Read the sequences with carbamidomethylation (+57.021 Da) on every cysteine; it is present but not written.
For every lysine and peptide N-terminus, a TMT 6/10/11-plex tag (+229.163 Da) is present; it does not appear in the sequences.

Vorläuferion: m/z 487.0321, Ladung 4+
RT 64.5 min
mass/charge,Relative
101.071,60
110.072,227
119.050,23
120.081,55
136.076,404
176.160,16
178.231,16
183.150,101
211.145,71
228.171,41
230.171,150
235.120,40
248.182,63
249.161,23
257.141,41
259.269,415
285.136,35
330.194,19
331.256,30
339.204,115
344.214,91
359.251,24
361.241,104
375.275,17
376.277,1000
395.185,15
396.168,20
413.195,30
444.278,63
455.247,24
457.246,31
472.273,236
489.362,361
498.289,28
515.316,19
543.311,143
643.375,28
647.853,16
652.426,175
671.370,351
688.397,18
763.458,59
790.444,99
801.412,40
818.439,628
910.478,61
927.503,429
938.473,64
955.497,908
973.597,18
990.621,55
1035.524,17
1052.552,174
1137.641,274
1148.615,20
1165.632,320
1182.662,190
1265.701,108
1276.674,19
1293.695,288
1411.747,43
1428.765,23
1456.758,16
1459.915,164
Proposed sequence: NQAQFHPLQYLK
Assignment confidence: 0.99
Alternatives: none found
Precursor error: +0.3 ppm; Backbone bonds with an ion: 11 of 11; From protein: Putative Rieske 2Fe-2S iron-sulfur protein YhfW (yhfW, O07622); Location: 177-188; Protein's organism: Bacillus subtilis; Neutral mass: 1944.099 Da; Order taken from the database: none
Fragment assignments: 101.07 [imm. Q] | 110.07 [imm. H] | 120.08 [imm. F] | 136.08 [imm. Y] | 183.15 [internal PL-CO] | 211.15 [internal PL] | 230.17 [cleaved tag] | 235.12 [internal HP] | 257.14 [internal FH-CO] | 285.14 [internal FH] | 339.20 [internal PLQ] | 344.21 [b1] | 359.25 [y1-NH3] | 376.28 [y1] | 413.20 [internal QFH] | 444.28 [a2] | 455.25 [b2-NH3] | 472.27 [b2] | 489.36 [y2] | 515.32 [a3] | 543.31 [b3] | 643.38 [a4] | 652.43 [y3] | 671.37 [b4] | 763.46 [y4-NH3] | 790.44 [a5] | 801.41 [b5-NH3] | 818.44 [b5] | 927.50 [a6] | 938.47 [b6-NH3] | 955.50 [b6] | 973.60 [y6-NH3] | 990.62 [y6] | 1035.52 [b7-NH3] | 1052.55 [b7] | 1137.64 [a8] | 1148.62 [b8-NH3] | 1165.63 [b8] | 1265.70 [a9] | 1276.67 [b9-NH3] | 1293.70 [b9] | 1428.77 [a10] | 1456.76 [b10]

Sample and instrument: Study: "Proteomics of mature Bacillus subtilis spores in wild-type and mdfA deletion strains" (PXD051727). organism=Bacillus subtilis PY79. Conditions of this sample: strain: PY79; material: mature spores; extract: high pH reversed-phase peptide fraction; fraction: 7. Cleaved with trypsin. Mass spectrometer used: Orbitrap Fusion.